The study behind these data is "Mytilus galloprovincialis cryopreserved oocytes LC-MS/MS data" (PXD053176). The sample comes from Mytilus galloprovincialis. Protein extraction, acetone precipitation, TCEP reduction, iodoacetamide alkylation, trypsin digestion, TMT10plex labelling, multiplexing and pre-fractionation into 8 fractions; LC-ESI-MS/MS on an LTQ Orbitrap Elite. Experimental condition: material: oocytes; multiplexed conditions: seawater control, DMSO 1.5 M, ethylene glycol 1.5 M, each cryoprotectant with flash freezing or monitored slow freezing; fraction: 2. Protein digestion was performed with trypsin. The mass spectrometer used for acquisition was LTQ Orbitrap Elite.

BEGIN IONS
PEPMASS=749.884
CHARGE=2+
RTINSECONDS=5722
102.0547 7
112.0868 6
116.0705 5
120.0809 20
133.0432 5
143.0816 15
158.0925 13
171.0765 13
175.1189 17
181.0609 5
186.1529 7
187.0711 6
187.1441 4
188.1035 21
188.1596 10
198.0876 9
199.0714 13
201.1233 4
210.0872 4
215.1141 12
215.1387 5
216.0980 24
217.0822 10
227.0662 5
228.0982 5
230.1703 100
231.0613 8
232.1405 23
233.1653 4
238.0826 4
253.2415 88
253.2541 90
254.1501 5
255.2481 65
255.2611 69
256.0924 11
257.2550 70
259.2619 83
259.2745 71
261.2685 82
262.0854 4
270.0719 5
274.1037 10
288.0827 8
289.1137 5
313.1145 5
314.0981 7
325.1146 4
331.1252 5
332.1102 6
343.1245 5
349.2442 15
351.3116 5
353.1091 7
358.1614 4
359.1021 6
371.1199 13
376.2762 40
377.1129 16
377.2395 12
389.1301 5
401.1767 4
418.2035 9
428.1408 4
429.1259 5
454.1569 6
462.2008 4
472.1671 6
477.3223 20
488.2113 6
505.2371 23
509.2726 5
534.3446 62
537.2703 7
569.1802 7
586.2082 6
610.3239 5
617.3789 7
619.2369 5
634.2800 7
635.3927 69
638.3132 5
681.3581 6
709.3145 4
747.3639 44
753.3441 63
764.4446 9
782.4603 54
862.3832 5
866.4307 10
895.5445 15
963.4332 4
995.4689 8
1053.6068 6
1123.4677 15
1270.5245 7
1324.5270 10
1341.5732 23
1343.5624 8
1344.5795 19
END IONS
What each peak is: 376.2762 y1+ +K(tmt), 477.3223 y2+ +T, 534.3446 y3+ +G, 635.3927 y4+ +T, 782.4603 y5+ +F, 895.5445 y6+ +L, 1053.6068 y8+ +GT, 216.0980 b2+ +NT, 331.1252 b3+ +D, 617.3789 y4-H2O+, 764.4446 y5-H2O+, 198.0876 b2-H2O+, 199.0714 b2-NH3+, 313.1145 b3-H2O+, 314.0981 b3-NH3+, 428.1408 b4-H2O+, 429.1259 b4-NH3+, 586.2082 b6-H2O+, 188.1035 a2+, 256.0924 internal DGT-H2O, 274.1037 internal DGT, 288.0827 internal DDG, 332.1102 internal TDD, 389.1301 internal TDDG, 120.0809 imm(F), 230.1703 cleaved tag
First choice: NTDDGTLFTGTK(tmt)
Est. probability: 0.99
PTMs: a TMT 6/10/11-plex tag on K12
Monoisotopic mass: 1497.7514 Da
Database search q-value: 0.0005
Source protein: Protocadherin Fat 4 (MGAL_10B040811, A0A8B6CNR6)
Neutral mass: 1497.753 Da
Order not shown by the fragments: N1-T2, G5-T6